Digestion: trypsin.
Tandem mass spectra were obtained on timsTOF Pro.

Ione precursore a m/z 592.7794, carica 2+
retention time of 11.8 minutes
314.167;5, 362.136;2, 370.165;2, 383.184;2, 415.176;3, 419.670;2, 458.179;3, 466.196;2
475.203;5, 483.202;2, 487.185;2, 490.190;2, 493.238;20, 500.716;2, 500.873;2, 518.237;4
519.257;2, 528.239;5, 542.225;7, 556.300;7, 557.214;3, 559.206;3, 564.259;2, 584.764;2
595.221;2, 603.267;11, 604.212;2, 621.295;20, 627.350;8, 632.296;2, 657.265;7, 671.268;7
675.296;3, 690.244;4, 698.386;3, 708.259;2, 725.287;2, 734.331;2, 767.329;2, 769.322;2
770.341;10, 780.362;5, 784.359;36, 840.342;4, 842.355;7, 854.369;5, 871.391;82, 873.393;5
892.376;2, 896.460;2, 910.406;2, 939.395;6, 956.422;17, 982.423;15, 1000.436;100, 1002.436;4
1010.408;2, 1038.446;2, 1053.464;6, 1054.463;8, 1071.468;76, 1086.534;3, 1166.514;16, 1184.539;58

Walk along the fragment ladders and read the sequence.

For precursor m/z 592.7794 and charge 2+: neutral mass 1183.544 Da.

y series from the C-terminal end, starting value H2O + H+ (19.018):
y? 493.238: +474.220 = residues left unassigned
y? 621.295: +128.057 = Q
y? 784.359: +163.064 = Y
y? 871.391: +87.032 = S
y? 1000.436: +129.045 = E
y? 1071.468: +71.032 = A
Mass difference, last y ion to MH+: 113.08 = L/I

Stepping through the b ions from the N-terminus, beginning from a proton (1.007):
b? 314.167: +313.160 = residues left unassigned
b? 564.259: +250.092 = a gap (could be S + Y, in either order)
b? 1038.446: +474.187 = residues left unassigned
From the last b ion to the whole peptide (MH+, less water): 128.09 = K

b 1038.446 plus y 493.238 differs from the neutral mass plus two protons by 346.13 = a gap (could be C(+57.02) + W, in either order)

That gives LAESYQ<346.13>K; these steps do not settle the rest. Each L may be isoleucine.

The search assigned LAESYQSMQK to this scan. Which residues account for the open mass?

346.13 = SMQ (calculated 346.131)
Calculated mass 1183.554 Da; observed 1183.544 Da.

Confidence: 99%
Peak annotations: 314.167 -> b3+; 383.184 -> b4-H2O+; 493.238 -> y4+; 500.716 -> y8++; 564.259 -> b5+; 621.295 -> y5+; 675.296 -> b6-NH3+; 767.329 -> y6-NH3+; 784.359 -> y6+; 854.369 -> y7-NH3+; 871.391 -> y7+; 892.376 -> b8-H2O+; 982.423 -> y8-H2O+; 1000.436 -> y8+; 1038.446 -> b9+; 1053.464 -> y9-H2O+; 1054.463 -> y9-H2O+ iso1; 1071.468 -> y9+
Probably co-isolated: EVWVEHDDR, 2+, precursor 592.77. Ions: 542.225 -> y4+; 671.268 -> y5+; 780.362 -> b6+; 1010.408 -> b8+